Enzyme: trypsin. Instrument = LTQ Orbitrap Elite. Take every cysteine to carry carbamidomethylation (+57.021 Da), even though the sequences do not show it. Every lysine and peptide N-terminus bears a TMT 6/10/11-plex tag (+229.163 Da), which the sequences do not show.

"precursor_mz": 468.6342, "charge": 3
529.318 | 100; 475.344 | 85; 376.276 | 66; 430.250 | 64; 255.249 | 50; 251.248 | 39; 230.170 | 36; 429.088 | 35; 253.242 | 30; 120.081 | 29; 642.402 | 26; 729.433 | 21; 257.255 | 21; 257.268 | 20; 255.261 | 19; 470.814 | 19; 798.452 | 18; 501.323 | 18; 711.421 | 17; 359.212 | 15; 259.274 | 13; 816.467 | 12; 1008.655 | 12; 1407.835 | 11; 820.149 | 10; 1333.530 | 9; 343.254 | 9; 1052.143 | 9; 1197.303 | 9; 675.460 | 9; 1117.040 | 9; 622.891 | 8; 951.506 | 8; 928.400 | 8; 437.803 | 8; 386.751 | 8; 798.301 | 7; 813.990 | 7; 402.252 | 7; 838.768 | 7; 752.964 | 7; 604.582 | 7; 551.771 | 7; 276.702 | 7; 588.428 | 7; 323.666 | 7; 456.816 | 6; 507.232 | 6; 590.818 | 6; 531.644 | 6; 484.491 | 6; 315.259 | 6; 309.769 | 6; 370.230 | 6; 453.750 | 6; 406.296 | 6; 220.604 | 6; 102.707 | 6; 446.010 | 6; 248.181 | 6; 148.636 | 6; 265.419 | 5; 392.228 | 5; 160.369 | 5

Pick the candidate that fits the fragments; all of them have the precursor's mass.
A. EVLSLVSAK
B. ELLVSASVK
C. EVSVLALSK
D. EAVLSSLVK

D, EAVLSSLVK. Counting the matched b and y ions gives 2 for A, 3 for B, 2 for C and 10 for D.

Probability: 99%
Annotated peaks: b3+ at 529.32, y2+ at 475.34, y1+ at 376.28, b2+ at 430.25, whole tag at 230.17, b4+ at 642.40, b5+ at 729.43, b6-H2O+ at 798.45, a3+ at 501.32, b5-H2O+ at 711.42, b1+ at 359.21, b6+ at 816.47, y4+ at 675.46, a2+ at 402.25, y3+ at 588.43